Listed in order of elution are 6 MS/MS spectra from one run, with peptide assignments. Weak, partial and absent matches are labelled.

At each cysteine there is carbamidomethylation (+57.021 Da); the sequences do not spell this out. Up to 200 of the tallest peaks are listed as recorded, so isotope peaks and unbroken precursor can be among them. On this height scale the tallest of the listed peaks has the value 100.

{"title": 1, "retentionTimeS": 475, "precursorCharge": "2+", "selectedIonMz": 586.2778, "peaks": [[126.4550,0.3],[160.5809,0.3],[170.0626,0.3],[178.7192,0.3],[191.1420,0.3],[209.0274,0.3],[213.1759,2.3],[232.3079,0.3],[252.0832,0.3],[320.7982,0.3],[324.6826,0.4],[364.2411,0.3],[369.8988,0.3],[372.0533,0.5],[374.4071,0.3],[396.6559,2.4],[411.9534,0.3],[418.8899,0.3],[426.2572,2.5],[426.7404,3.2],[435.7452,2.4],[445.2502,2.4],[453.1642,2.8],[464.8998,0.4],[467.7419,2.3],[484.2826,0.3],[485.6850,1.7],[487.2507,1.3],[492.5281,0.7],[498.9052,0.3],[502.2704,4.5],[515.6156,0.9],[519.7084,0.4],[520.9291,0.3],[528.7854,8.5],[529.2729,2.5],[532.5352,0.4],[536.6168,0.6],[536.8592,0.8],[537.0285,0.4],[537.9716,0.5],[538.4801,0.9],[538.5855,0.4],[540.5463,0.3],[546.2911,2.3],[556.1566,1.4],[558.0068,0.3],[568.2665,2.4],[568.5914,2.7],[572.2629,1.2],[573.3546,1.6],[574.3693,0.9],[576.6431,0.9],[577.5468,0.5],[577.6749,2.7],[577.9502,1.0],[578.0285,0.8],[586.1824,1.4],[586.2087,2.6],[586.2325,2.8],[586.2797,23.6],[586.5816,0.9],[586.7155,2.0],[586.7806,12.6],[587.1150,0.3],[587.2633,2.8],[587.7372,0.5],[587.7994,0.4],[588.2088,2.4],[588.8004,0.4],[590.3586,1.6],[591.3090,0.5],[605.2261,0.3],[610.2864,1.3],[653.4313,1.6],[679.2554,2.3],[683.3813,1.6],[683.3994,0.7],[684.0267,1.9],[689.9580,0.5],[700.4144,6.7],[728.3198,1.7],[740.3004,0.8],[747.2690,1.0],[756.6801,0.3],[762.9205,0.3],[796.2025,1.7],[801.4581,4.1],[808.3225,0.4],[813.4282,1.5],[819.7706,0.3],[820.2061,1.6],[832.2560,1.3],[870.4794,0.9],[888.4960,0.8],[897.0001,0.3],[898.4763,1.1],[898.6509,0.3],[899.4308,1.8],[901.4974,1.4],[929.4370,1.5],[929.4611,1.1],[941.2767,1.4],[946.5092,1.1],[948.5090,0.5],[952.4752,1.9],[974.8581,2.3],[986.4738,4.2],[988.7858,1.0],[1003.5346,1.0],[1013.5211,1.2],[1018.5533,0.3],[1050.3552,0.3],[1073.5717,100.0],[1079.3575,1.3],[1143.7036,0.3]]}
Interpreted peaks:
- 586.2797: parent(2+)
- 586.7806: parent(2+) 13C
- 700.4144: y6-H3PO4
- 728.3198: b7-NH3
- 801.4581: y7-H3PO4
- 888.4960: y8-H3PO4
- 899.4308: y7
- 986.4738: y8
Plausible peptides:
1. ANSTQSRLS[Phospho]K (doubtful, 35%)
2. ANST[Phospho]QSRLSK (doubtful, 30%)
3. ANSTQS[Phospho]RLSK (doubtful, 25%)
The doubt is over which residue is modified.

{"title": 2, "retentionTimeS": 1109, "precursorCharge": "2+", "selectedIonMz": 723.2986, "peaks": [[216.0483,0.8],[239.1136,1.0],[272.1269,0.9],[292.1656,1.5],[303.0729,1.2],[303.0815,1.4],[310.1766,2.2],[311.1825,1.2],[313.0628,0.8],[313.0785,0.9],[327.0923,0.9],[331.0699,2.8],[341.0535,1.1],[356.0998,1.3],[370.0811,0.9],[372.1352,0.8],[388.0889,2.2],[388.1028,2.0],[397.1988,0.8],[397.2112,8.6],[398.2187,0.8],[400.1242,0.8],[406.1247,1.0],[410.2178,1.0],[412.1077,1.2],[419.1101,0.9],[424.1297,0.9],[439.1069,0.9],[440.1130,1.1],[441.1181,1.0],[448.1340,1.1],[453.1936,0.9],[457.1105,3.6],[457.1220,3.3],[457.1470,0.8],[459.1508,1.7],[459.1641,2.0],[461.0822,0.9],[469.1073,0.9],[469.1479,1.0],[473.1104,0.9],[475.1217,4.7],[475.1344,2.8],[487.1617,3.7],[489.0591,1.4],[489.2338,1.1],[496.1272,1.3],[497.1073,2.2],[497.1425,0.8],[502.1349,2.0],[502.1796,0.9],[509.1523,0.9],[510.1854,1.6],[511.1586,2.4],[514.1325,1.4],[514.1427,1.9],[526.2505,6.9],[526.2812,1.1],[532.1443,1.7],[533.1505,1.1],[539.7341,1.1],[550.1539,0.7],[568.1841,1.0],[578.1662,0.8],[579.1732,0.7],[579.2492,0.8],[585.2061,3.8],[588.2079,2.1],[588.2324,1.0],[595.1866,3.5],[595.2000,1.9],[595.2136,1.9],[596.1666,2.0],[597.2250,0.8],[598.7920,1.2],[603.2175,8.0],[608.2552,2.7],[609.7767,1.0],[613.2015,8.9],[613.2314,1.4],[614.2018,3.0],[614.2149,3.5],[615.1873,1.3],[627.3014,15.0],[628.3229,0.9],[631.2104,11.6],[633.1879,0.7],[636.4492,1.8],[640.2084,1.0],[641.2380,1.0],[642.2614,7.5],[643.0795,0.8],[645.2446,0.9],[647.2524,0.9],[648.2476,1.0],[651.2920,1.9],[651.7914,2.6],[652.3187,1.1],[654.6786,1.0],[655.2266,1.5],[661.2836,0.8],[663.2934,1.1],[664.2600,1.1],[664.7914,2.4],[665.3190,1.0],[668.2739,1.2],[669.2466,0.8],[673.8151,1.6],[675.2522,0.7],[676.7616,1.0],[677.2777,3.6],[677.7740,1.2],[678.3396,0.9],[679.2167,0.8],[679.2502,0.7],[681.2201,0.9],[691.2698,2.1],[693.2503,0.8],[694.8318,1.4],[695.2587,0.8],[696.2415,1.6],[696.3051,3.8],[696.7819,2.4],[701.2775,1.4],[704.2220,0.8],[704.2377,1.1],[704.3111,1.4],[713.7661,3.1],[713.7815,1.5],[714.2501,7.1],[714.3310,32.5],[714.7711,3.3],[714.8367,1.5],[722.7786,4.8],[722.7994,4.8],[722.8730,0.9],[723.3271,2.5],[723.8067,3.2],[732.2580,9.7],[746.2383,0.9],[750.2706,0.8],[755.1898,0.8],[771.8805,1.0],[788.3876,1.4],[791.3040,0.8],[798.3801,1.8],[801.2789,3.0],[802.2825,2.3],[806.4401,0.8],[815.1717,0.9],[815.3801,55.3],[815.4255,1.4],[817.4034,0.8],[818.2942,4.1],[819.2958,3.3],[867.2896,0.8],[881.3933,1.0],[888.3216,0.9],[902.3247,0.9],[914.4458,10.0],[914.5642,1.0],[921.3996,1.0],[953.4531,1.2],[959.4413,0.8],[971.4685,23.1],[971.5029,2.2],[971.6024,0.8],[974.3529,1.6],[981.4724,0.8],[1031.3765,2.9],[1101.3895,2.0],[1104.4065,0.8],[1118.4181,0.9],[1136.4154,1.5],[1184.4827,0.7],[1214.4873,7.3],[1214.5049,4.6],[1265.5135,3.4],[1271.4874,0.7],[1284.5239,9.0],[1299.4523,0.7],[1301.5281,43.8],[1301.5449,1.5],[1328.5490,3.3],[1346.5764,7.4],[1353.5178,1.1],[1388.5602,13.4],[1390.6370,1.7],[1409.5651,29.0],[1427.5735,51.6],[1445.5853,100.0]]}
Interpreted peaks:
- 292.1656: y2-H2O
- 303.0729: internal SY[Phospho]-CO
- 310.1766: y2
- 331.0699: internal SY[Phospho]
- 370.0811: internal SY[Phospho]G-H2O
- 388.0889: internal SY[Phospho]G
- 397.2112: y3
- 398.2187: y3 13C
- 400.1242: internal Y[Phospho]GV
- 457.1105: b4-H2O
- 475.1217: b4
- 487.1617: internal SY[Phospho]GV
- 514.1325: b5-H2O
- 526.2505: y4
- 532.1443: b5
- 533.1505: b5 13C
- 603.2175: a6
- 613.2015: b6-H2O
- 614.2018: b6-H2O 13C
- 627.3014: y5
- 631.2104: b6
- 642.2614: y11-H2O(2+)
- 714.2501: b7-H2O
- 714.3310: y6
- 732.2580: b7
- 801.2789: b8-H2O
- 802.2825: b8-H2O 13C
- 815.3801: y7
- 902.3247: b9-H2O
- 914.4458: y8
- 953.4531: y9-H2O
- 971.4685: y9
- 1031.3765: b10-H2O
- 1136.4154: b11
- 1214.5049: y10
- 1301.5281: y11
- 1388.5602: y12
- 1445.5853: parent
Plausible peptides:
1. GSSY[Phospho]GVTSTESYK (confident, 99%)
Chemical formula: C58H89N14O27P
Calculated monoisotopic mass: 1444.5759 Da

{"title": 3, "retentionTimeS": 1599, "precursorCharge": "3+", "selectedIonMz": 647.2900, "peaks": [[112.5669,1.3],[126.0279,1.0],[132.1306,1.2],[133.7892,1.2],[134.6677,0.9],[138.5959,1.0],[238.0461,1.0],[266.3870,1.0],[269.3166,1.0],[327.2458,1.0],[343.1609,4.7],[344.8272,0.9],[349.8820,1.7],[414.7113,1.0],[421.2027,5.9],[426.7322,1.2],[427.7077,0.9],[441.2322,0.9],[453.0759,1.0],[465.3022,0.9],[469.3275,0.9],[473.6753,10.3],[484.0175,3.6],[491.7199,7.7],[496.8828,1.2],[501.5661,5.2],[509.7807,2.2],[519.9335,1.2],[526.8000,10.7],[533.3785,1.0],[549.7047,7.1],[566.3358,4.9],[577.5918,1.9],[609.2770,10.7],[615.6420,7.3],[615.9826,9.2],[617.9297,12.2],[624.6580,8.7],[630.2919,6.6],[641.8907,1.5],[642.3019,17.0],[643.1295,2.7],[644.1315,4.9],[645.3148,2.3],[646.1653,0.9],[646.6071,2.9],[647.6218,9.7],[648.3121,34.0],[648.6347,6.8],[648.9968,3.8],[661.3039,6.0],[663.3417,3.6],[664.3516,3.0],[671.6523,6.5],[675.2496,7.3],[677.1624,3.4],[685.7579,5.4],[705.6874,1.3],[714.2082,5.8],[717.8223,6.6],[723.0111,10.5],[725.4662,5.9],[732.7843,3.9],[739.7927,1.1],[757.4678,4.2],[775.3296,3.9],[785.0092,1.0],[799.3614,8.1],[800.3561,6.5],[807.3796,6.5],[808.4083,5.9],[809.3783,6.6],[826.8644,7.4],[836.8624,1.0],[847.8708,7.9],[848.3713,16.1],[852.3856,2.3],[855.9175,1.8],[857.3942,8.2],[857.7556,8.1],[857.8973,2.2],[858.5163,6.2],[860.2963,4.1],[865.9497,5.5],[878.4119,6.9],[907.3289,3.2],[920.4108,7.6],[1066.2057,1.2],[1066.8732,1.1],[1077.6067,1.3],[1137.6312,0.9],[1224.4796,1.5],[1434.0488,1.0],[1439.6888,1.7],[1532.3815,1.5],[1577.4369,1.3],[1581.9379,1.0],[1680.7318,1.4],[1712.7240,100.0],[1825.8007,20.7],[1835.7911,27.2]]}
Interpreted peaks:
- 343.1609: b3
- 609.2770: y15(3+)
- 663.3417: y6
- 717.8223: y12(2+)
- 1712.7240: y14
- 1825.8007: y15
Plausible peptides:
1. NIDYY[Phospho]RLDGSTTAQSR (leaning, 80%)
2. NIDYYRLDGS[Phospho]TTAQSR (doubtful, 5%)
The doubt is over which residue is modified.

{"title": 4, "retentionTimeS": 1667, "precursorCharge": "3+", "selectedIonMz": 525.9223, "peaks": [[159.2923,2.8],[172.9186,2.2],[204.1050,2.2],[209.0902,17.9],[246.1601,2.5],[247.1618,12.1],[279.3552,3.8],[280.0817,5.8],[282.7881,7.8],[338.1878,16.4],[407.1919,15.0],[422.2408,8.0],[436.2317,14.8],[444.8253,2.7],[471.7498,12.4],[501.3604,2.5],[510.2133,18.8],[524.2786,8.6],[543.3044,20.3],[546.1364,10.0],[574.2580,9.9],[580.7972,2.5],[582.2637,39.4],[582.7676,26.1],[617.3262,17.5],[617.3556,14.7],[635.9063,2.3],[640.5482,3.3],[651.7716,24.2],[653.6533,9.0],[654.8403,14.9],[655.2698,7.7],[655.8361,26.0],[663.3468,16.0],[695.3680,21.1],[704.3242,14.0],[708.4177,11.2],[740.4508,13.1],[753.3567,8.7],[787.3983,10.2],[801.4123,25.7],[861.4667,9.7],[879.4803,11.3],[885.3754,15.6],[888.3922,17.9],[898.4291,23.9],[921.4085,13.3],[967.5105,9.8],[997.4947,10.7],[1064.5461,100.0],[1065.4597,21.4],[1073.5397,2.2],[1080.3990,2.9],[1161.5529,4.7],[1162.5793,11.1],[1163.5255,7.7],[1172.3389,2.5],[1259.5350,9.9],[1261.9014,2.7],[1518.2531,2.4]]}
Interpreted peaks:
- 407.1919: y3
- 617.3262: y5
- 801.4123: y7
- 1064.5461: y10-H3PO4
- 1065.4597: y9
Plausible peptides:
1. AVDKPPS[Phospho]PSPIEMK (leaning, 65%)
2. AVDKPPSPS[Phospho]PIEMK (doubtful, 25%)
The doubt is over which residue is modified.

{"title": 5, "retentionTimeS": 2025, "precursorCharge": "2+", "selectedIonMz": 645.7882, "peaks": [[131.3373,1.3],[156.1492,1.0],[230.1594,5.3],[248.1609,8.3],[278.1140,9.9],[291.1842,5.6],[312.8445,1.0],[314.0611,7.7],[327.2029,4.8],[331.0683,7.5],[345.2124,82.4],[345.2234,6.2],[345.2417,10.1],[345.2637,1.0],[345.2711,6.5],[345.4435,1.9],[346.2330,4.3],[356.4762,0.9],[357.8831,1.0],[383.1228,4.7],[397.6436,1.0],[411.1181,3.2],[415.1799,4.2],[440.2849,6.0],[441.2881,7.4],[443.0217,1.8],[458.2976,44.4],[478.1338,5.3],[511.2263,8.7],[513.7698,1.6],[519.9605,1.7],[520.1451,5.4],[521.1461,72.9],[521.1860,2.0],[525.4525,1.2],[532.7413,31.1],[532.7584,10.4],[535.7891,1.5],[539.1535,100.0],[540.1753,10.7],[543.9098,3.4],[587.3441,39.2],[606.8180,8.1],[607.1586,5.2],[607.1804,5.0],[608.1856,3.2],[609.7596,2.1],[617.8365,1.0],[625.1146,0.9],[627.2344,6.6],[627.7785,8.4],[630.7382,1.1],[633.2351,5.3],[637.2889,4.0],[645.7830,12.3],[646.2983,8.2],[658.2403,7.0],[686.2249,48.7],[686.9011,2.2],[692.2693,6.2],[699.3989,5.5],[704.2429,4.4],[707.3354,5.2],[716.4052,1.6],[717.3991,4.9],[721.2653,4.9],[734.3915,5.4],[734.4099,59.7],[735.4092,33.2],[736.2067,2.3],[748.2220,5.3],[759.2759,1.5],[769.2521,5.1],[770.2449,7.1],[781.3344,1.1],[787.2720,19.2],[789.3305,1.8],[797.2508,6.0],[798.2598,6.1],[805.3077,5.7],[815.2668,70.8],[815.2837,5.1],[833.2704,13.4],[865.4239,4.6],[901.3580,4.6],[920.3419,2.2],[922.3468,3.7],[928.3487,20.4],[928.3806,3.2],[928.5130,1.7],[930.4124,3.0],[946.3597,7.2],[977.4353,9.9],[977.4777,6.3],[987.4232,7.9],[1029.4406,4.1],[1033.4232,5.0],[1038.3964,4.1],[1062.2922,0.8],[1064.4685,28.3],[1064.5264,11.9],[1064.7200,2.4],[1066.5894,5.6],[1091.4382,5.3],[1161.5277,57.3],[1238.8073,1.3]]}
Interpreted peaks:
- 248.1609: y2
- 327.2029: y3-H2O
- 331.0683: internal SY[Phospho]
- 345.2124: y3
- 440.2849: y4-H2O
- 458.2976: y4
- 520.1451: internal Y[Phospho]FE
- 532.7413: y8(2+)
- 539.1535: b4-H2O
- 587.3441: y5
- 607.1804: internal SY[Phospho]FE
- 608.1856: internal SY[Phospho]FE 13C
- 633.2351: internal Y[Phospho]FEI
- 645.7830: parent(2+)
- 686.2249: b5-H2O
- 704.2429: b5
- 716.4052: y6-H2O
- 734.4099: y6
- 735.4092: y6 13C
- 815.2668: b6-H2O
- 833.2704: b6
- 928.3487: b7-H2O
- 946.3597: b7
- 977.4353: y7
- 1064.4685: y8
- 1161.5277: y9
Plausible peptides:
1. EPSY[Phospho]FEIPTK (confident, 99%)
Chemical formula: C57H84N11O21P
Calculated monoisotopic mass: 1289.5581 Da

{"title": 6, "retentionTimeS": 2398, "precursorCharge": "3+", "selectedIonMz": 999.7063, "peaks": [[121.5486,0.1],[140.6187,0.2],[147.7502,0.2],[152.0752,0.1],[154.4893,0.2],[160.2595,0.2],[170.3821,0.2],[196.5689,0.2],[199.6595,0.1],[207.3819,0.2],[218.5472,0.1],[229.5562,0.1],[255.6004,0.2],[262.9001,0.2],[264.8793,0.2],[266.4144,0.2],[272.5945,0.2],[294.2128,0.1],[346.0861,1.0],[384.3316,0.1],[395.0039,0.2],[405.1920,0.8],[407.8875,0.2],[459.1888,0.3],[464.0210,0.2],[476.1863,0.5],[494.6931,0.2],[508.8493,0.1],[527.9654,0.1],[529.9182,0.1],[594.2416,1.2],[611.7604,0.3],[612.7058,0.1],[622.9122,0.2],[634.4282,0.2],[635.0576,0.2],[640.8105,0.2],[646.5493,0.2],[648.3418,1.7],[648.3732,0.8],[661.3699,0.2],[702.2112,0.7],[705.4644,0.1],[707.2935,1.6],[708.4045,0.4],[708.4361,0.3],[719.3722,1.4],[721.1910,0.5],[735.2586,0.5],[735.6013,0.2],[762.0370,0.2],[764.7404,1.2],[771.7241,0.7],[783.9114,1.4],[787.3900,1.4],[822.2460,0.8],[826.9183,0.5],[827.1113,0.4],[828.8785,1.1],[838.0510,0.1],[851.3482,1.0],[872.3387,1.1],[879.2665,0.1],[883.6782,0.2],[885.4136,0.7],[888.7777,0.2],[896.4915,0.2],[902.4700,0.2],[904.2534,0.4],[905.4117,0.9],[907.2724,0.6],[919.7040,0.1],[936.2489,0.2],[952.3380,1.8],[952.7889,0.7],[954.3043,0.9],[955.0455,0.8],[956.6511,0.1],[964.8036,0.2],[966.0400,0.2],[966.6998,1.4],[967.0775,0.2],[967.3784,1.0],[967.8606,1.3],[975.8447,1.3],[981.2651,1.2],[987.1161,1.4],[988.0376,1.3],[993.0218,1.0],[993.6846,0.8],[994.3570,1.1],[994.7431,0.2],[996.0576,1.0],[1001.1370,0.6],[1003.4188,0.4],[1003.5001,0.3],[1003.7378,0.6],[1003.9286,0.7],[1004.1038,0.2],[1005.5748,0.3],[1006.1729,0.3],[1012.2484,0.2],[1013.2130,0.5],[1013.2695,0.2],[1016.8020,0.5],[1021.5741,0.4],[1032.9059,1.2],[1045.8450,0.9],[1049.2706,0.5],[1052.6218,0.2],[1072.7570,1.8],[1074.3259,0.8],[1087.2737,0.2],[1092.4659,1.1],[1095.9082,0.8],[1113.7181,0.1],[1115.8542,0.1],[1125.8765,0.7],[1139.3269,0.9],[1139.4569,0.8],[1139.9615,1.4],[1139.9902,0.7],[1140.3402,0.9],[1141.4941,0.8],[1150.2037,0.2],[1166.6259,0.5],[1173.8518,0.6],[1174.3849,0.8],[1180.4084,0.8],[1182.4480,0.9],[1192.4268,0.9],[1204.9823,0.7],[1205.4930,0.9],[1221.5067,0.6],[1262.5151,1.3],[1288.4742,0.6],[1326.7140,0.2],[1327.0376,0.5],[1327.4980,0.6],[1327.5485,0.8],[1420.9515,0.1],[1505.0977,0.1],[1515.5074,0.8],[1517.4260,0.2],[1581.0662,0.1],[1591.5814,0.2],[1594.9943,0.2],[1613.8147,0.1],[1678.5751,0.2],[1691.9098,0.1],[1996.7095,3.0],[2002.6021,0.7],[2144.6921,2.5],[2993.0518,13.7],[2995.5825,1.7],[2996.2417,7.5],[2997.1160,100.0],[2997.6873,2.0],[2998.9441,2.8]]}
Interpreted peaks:
- 967.8606: y15(2+)
- 1139.4569: y18(2+)
- 1139.9615: y18(2+) 13C
- 1174.3849: b9-H2O
- 1182.4480: y9
- 1192.4268: b9
- 1204.9823: y19(2+)
- 1205.4930: y19(2+) 13C
- 1262.5151: y20(2+)
- 1327.0376: y21(2+)
- 1327.5485: y21(2+) 13C
- 2997.1160: parent
Plausible peptides:
1. TY[Phospho]EDMTLEELEDHEDEFNEEDER (tentative, 45%)
2. T[Phospho]YEDMTLEELEDHEDEFNEEDER (doubtful, 10%)
3. TYEDMT[Phospho]LEELEDHEDEFNEEDER (doubtful, 5%)
The doubt is over which residue is modified.

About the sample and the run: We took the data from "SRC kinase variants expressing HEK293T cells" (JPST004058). Taxon: Homo sapiens. Sample details: strain: HEK293T; material: cell lysate; extract: TiO2 phosphopeptide enrichment. Cleaved with trypsin.